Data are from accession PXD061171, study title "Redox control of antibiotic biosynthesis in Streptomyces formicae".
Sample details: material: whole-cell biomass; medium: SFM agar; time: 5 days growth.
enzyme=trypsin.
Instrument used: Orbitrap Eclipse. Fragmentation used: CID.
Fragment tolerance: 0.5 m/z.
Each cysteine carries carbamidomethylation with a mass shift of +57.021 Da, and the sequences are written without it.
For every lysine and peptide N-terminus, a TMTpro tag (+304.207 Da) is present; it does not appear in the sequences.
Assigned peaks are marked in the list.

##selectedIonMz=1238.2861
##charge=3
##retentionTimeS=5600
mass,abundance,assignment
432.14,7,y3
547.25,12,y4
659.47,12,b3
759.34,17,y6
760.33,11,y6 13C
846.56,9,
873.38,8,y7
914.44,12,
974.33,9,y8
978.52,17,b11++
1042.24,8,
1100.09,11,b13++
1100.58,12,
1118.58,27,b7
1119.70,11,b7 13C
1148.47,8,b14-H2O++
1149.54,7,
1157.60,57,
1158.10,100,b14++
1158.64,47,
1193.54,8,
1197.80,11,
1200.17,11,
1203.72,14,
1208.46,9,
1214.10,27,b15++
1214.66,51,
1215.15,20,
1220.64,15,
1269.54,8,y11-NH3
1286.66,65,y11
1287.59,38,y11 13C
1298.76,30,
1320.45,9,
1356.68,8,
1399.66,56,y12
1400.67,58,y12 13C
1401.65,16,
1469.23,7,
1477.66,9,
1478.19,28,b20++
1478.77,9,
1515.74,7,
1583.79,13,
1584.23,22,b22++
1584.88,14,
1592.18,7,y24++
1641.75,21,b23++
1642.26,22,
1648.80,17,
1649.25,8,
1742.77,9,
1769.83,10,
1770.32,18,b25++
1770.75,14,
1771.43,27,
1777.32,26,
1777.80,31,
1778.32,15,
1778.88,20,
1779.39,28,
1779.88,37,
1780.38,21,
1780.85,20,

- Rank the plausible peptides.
  * LLQACIDEFKENEDLPNTTNPDDWAR | 99%